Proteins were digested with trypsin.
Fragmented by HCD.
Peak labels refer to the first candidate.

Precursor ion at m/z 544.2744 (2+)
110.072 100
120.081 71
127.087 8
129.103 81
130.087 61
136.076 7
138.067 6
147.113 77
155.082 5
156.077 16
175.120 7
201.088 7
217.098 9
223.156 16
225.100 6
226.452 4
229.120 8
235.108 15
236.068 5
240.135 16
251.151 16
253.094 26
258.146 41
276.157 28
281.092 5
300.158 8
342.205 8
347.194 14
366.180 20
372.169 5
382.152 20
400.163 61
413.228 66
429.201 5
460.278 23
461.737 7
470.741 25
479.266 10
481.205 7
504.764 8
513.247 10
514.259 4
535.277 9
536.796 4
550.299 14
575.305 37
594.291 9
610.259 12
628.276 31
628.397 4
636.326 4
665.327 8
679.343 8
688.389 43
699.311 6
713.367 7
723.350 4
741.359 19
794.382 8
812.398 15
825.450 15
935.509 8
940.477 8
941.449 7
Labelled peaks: 147.113 [y1]; 276.157 [y2]; 347.194 [y3]; 460.278 [y4]; 575.305 [y5]; 688.389 [y6]; 825.450 [y7]; 413.228 [y7++]; 940.477 [y8]; 470.741 [y8++]; 400.163 [b3]; 513.247 [b4]; 628.276 [b5]; 741.359 [b6]; 812.398 [b7]; 941.449 [b8]; 129.103 [y1-H2O]; 130.087 [y1-NH3]; 258.146 [y2-H2O]; 461.737 [y8-H2O++]; 382.152 [b3-H2O]; 610.259 [b5-H2O]; 723.350 [b6-H2O]; 794.382 [b7-H2O]; 235.108 [a2]; 372.169 [a3]; 713.367 [a6]; 535.277 [precursor-H2O++]; 201.088 [AE internal]; 223.156 [HI-CO internal]; 225.100 [DH-CO internal]; 229.120 [ID internal]; 251.151 [HI internal]; 253.094 [DH internal]; 300.158 [DLA internal]; 342.205 [IDL internal]; 366.180 [DHI internal]; 429.201 [DLAE internal]; 479.266 [HIDL internal]; 481.205 [DHID internal]; 110.072 [Imm-H]; 120.081 [Imm-F]
Rank 1: FDHIDLAEK (99%)
PTMs: none
Elemental formula: C49H74N12O16
Monoisotopic mass: 1086.5346 Da
Residues whose order the peaks leave open: none